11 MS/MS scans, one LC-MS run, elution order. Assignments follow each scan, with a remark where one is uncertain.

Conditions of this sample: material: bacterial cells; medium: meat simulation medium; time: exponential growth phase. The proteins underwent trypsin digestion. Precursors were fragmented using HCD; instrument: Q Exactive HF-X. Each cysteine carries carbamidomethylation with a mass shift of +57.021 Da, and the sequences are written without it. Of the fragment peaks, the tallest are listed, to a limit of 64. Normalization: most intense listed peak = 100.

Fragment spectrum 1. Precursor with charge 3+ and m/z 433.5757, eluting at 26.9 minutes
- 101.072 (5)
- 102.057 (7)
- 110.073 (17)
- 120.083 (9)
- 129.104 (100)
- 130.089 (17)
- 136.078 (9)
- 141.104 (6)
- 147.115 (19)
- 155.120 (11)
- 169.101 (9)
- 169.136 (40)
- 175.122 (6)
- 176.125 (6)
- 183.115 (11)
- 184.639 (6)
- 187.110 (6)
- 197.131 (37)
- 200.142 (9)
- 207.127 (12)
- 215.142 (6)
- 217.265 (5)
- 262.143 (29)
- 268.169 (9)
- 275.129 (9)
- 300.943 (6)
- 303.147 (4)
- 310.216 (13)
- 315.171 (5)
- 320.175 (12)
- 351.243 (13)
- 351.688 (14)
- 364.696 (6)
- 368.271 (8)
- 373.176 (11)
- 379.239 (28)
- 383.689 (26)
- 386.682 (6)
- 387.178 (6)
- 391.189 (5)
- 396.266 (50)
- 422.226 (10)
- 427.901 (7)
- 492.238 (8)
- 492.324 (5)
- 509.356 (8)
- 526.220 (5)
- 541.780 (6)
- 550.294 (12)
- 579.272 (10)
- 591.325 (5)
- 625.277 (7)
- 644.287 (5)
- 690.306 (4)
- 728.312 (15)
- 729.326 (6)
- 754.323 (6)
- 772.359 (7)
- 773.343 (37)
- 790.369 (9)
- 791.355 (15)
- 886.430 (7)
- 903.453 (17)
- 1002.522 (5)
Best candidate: KAPVLQT[Dehydrated]STEDK [85%]
Backbone bonds with an ion: 9 of 11; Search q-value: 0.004
Assignments: 129.104 y1-H2O, 396.266 b4, 773.343 y7-NH3, 262.143 y2, 379.239 b4-NH3, 147.115 y1, 903.453 y8, 130.089 y1-NH3, 310.216 int. PVL, 550.294 y10++, 373.176 y3-H2O, 183.115 b2-NH3, 579.272 y5, 200.142 b2, 790.369 y7, 268.169 int. APV, 368.271 a4, 492.238 y4, 509.356 b5, 427.901 parent-NH3+++, 772.359 y7-H2O, 886.430 y8-NH3, 102.057 E immonium, 387.178 y7-NH3++, 386.682 y7-H2O++, 541.780 y10-NH3++, 101.072 Q immonium, 492.324 b5-NH3, 391.189 y3, 1002.522 y9

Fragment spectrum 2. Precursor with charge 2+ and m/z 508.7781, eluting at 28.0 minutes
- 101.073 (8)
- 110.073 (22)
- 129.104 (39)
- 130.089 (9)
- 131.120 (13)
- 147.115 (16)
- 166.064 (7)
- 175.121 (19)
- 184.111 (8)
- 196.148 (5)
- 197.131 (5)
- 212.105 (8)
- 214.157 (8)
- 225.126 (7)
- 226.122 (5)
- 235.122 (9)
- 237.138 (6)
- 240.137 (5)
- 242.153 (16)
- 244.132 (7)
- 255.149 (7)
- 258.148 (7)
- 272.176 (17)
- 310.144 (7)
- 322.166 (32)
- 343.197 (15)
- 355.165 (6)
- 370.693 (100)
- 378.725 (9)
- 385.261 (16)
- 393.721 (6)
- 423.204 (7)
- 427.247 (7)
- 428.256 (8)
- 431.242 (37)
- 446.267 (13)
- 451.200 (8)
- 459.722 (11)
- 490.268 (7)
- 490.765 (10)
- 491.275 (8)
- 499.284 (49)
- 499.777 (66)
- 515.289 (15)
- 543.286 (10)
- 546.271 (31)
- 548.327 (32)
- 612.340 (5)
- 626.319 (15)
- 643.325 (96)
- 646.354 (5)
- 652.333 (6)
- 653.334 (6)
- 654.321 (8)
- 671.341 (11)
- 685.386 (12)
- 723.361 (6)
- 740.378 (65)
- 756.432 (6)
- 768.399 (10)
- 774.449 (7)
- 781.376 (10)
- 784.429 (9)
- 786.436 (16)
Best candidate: QTTHYLPR as its M+1 isotope [99%]
Backbone bonds with an ion: 6 of 7; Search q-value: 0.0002
Assignments: 548.327 y4, 110.073 H immonium, 175.121 y1, 272.176 y2, 385.261 y3, 786.436 y6, 343.197 y5++, 685.386 y5, 212.105 b2-H2O, 451.200 b4-NH3, 101.073 a1, 255.149 y2-NH3, 393.721 y6++

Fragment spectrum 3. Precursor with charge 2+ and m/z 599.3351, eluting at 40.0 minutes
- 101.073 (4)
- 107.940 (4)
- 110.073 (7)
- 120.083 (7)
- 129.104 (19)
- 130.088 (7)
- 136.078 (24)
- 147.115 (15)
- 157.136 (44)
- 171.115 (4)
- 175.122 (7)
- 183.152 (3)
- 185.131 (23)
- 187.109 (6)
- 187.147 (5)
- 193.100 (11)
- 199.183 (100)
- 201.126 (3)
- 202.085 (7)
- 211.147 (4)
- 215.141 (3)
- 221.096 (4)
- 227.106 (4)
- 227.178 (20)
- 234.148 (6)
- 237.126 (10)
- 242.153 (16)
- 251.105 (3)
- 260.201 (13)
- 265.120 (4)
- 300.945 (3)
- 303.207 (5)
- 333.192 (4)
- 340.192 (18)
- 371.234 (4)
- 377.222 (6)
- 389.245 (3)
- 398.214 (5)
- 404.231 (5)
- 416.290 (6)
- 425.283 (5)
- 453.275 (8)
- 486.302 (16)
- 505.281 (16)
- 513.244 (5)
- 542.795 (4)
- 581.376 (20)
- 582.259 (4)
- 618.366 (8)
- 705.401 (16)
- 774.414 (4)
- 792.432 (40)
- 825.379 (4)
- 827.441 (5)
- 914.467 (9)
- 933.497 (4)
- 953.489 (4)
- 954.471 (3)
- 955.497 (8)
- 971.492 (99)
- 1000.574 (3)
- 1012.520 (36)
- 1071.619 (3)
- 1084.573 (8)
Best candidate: LIGSD[Dehydrated]GEQLGVK [60%]; or LIGSDGE[Dehydrated]QLGVK [30%]
The site of the modification is ambiguous.
Assignments (top candidate): 199.183 a2, 971.492 y10, 227.178 b2, 129.104 y1-H2O, 147.115 y1, 914.467 y9, 1084.573 y11, 130.088 y1-NH3, 416.290 y4, 303.207 y3, 827.441 y8, 953.489 y10-H2O, 371.234 b4, 101.073 Q immonium, 542.795 y11++, 954.471 y10-NH3

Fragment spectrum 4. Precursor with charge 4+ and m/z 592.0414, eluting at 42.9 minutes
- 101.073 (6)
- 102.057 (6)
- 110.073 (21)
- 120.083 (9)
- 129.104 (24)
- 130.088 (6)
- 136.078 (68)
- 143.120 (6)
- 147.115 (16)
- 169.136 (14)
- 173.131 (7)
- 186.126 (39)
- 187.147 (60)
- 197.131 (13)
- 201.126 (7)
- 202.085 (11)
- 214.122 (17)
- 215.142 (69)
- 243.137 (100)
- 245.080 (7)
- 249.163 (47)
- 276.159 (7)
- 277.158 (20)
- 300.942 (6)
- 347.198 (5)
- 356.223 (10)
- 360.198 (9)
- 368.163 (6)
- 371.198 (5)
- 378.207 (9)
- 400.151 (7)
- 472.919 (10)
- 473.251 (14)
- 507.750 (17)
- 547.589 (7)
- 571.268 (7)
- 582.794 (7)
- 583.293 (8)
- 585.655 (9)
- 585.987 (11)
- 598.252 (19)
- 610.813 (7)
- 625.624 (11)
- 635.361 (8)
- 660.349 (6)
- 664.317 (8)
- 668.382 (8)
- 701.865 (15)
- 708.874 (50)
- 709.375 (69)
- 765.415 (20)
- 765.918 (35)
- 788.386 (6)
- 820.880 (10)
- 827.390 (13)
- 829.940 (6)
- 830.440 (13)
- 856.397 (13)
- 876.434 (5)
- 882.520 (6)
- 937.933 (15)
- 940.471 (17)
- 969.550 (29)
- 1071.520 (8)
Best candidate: LYTIYAGPDHIEGTVHPTHED [90%]
Backbone bonds with an ion: 8 of 20; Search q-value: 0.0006; Termini: one end was not made by the enzyme
Assignments: 136.078 Y immonium, 249.163 a2, 110.073 H immonium, 277.158 b2, 598.252 y5, 937.933 y17++, 856.397 y16++, 625.624 y17+++, 820.880 y15++, 378.207 b3, 360.198 b3-H2O, 547.589 y15+++, 400.151 y3, 571.268 y16+++, 245.080 y2-H2O, 102.057 E immonium, 368.163 y6++

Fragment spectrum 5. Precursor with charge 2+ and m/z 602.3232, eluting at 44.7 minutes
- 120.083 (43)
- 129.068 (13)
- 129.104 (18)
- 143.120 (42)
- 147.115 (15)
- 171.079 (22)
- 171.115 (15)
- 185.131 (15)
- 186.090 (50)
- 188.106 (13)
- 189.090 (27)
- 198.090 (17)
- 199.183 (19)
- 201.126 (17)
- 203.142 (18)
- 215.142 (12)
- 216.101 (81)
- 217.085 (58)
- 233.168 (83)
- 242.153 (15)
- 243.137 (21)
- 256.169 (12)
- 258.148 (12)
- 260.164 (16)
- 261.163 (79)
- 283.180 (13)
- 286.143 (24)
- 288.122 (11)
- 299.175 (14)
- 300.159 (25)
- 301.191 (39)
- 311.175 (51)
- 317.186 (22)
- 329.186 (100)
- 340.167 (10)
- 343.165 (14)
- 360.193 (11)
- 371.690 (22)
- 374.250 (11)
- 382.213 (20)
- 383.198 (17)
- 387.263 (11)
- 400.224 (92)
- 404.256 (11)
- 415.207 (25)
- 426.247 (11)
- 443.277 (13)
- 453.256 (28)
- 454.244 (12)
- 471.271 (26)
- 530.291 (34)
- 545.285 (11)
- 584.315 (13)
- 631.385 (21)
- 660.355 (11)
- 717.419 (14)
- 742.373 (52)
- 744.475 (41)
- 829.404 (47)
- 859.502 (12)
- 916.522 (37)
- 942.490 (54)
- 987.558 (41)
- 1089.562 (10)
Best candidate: TDAGDINLSGLK [99%]
Backbone bonds with an ion: 7 of 11; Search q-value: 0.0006; Termini: one end was not made by the enzyme
Assignments: 217.085 b2, 744.475 y7, 987.558 y10, 916.522 y9, 189.090 a2, 631.385 y6, 129.104 y1-H2O, 147.115 y1, 859.502 y8, 288.122 b3, 404.256 y4

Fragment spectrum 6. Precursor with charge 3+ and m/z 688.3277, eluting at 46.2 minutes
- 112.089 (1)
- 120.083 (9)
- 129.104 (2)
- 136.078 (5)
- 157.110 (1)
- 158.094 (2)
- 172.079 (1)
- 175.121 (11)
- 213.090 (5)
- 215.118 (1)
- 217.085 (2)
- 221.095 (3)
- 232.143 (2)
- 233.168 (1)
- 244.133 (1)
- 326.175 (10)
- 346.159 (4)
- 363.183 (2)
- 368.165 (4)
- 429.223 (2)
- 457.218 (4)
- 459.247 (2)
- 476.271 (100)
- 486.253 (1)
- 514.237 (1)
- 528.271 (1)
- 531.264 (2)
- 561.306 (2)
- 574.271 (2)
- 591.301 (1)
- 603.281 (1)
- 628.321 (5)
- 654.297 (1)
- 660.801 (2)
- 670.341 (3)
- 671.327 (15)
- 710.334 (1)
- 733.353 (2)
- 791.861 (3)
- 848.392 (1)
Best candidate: YGFIYVDKDNDGN[Deamidated]GTLDR [85%]
Backbone bonds with an ion: 10 of 17; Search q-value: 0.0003
Assignments: 175.121 y1, 120.083 F immonium, 136.078 Y immonium, 368.165 b3, 791.861 y14++, 221.095 b2, 561.306 y5, 733.353 y7, 158.094 y1-NH3, 660.801 y12++, 112.089 R-NH3 immonium, 157.110 y1-H2O, 710.334 y13++, 848.392 y8, 603.281 y11++, 244.133 y4-NH3++

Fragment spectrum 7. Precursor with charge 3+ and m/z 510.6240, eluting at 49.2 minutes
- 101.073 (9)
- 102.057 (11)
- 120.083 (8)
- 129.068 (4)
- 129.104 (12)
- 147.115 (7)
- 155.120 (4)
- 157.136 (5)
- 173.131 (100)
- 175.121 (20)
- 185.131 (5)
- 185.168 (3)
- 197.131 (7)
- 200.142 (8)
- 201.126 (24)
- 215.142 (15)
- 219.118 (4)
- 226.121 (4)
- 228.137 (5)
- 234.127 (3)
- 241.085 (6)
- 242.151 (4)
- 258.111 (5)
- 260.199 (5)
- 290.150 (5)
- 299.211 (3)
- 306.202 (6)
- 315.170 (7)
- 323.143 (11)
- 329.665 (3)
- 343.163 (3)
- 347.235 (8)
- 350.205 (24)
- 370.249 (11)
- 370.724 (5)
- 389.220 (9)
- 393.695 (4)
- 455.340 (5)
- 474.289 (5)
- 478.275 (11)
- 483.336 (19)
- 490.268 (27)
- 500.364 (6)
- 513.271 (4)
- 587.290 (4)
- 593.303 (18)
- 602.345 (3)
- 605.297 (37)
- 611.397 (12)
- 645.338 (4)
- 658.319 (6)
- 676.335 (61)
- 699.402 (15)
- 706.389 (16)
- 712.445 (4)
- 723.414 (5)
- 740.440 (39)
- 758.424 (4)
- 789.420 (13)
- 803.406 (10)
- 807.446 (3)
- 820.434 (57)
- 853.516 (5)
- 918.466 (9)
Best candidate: KVAALQEIADTVDR as its M+1 isotope [99%]
Backbone bonds with an ion: 11 of 13; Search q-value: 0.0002
Assignments: 676.335 y6, 740.440 b7, 605.297 y5, 490.268 y4, 175.121 y1, 483.336 b5, 789.420 y7, 611.397 b6, 102.057 E immonium, 370.249 b4, 389.220 y3, 918.466 y8, 101.073 Q immonium, 658.319 y6-H2O, 306.202 b6++, 723.414 b7-NH3, 290.150 y2, 370.724 b7++, 455.340 a5, 587.290 y5-H2O, 712.445 a7, 329.665 y6-H2O++, 299.211 b3

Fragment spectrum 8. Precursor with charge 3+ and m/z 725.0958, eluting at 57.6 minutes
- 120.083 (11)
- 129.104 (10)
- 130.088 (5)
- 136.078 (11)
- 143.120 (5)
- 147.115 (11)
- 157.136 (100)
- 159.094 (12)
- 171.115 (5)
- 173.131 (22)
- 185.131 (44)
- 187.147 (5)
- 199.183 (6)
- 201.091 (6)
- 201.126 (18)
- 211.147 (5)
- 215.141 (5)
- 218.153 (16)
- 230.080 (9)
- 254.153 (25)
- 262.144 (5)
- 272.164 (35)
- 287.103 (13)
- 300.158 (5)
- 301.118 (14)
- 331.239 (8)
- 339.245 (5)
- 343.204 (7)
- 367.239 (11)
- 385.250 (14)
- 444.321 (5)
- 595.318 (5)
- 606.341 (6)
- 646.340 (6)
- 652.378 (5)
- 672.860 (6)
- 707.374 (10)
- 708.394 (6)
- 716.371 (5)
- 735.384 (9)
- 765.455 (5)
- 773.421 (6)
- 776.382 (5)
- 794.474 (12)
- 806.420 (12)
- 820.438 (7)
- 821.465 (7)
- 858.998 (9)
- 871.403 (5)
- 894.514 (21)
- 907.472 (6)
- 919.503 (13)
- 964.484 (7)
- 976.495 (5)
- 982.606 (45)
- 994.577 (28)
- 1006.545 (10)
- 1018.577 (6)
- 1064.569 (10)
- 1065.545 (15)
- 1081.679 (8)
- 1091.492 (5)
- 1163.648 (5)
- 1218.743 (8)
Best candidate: AISLAEGLAQHVPAEQLLIAK as its M+1 isotope [99%]
Backbone bonds with an ion: 12 of 20; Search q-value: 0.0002
Assignments: 157.136 a2, 982.606 y9, 185.131 b2, 272.164 b3, 994.577 y19++, 254.153 b3-H2O, 894.514 y17++, 201.126 y2-NH3, 218.153 y2, 385.250 b4, 794.474 y15++, 367.239 b4-H2O, 147.115 y1, 129.104 y1-H2O, 858.998 y16++, 331.239 y3, 1081.679 y10, 1218.743 y11, 201.091 int. AE, 652.378 int. PAEQLL, 171.115 int. GL, 130.088 y1-NH3, 300.158 int. EGL, 143.120 int. GL-CO, 444.321 y4

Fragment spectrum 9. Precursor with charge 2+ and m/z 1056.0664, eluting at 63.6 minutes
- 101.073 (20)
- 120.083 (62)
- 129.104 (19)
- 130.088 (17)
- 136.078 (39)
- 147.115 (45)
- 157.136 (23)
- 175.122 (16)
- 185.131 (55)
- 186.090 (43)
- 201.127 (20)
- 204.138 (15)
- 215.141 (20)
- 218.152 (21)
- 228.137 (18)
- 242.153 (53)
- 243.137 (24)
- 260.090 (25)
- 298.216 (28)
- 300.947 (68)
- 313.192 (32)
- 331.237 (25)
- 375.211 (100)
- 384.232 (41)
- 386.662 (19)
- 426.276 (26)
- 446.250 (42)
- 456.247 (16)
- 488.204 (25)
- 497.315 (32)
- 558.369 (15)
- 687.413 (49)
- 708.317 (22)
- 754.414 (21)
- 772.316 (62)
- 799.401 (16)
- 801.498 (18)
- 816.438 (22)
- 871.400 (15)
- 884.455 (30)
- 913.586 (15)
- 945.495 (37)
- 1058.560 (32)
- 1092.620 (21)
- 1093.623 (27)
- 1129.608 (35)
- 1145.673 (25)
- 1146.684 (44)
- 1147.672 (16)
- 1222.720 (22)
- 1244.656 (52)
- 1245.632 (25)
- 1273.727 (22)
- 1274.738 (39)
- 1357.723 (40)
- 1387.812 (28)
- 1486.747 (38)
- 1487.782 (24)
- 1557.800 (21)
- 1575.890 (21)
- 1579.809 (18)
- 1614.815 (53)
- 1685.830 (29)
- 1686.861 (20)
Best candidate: ANYGESTLQ[Deamidated]TMLIEQVLAK as its M+1 isotope [55%]; or ANYGESTLQTMLIEQVLAK as its M+2 isotope [30%]
Deamidation and a 13C precursor both add about 1 Da.
Assignments (top candidate): 687.413 y6, 147.115 y1, 1146.684 y10 iso1, 186.090 b2, 136.078 Y immonium, 1387.812 y12, 331.237 y3, 1145.673 y10, 1575.890 y14, 218.152 y2, 101.073 Q immonium, 201.127 y2-NH3, 129.104 y1-H2O, 130.088 y1-NH3, 913.586 y8, 558.369 y5

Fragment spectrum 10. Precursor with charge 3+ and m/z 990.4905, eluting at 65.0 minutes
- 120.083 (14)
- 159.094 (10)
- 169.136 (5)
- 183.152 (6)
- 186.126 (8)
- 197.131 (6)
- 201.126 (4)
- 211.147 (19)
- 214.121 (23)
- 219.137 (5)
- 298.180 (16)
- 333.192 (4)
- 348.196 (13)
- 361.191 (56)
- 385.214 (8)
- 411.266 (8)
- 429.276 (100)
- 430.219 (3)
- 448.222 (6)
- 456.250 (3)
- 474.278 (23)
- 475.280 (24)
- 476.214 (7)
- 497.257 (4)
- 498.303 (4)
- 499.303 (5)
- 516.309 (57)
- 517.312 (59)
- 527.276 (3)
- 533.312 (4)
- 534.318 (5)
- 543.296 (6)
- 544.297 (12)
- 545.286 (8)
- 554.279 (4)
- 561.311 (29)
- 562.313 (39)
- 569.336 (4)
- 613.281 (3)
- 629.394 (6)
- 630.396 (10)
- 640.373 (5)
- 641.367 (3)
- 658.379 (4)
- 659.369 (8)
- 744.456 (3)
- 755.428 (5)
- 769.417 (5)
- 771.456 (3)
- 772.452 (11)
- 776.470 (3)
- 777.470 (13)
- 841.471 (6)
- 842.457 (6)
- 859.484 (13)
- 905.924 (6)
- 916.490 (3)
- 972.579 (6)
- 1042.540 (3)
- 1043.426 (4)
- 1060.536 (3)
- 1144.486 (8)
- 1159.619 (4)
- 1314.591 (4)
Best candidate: VVEQLAEFSGVPVWNGLTDEWHPTQM [90%]
Backbone bonds with an ion: 11 of 25; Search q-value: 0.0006; Termini: one end was not made by the enzyme
Assignments: 120.083 F immonium, 159.094 W immonium, 1144.486 y9, 905.924 y15++, 769.417 b7, 640.373 b6, 1159.619 b11, 1314.591 y11, 1043.426 y8, 569.336 b5, 916.490 b8, 456.250 b4, 1042.540 b10-H2O, 1060.536 b10, 613.281 y5

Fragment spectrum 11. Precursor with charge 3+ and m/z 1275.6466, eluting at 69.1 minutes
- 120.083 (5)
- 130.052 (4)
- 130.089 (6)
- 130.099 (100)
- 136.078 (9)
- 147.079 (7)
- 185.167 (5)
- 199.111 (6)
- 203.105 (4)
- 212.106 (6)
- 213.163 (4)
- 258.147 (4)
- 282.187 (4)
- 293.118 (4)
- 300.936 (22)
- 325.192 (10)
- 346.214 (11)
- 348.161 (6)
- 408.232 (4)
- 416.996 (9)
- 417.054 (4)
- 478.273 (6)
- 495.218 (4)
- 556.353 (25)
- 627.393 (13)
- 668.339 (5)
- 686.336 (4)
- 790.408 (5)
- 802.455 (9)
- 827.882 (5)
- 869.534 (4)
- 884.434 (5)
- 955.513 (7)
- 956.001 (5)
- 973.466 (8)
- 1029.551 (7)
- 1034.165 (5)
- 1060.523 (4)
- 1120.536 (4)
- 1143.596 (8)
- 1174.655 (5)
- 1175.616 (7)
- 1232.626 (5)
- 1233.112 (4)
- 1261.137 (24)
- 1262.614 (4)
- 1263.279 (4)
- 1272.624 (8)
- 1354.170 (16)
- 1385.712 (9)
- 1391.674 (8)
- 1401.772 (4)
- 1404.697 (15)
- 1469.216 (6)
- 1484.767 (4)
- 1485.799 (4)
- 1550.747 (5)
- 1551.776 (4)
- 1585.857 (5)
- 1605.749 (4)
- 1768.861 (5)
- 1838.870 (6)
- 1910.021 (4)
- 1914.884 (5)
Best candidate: AYHNSIGMVFQDYQLFPNLTVLENCLEAPIAQK as its M+1 isotope [85%]; or AYHNSIGMVFQDYQLFPN[Deamidated]LTVLENCLEAPIAQK [5%]
Deamidation and a 13C precursor both add about 1 Da.
Backbone bonds with an ion: 16 of 32; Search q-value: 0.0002
Assignments (top candidate): 556.353 y5, 627.393 y6, 346.214 y3, 325.192 int. PNL, 136.078 Y immonium, 1385.712 y12, 973.466 b9, 1143.596 y10, 1272.624 y11, 955.513 y17++, 1029.551 y9, 1469.216 b25-H2O++, 130.089 y1-NH3, 827.882 b14++, 120.083 F immonium, 1914.884 b16, 1585.857 y14, 884.434 b15++, 258.147 y2-NH3, 686.336 b6, 869.534 y8, 1484.767 y13, 282.187 int. API, 1910.021 y17, 1120.536 b10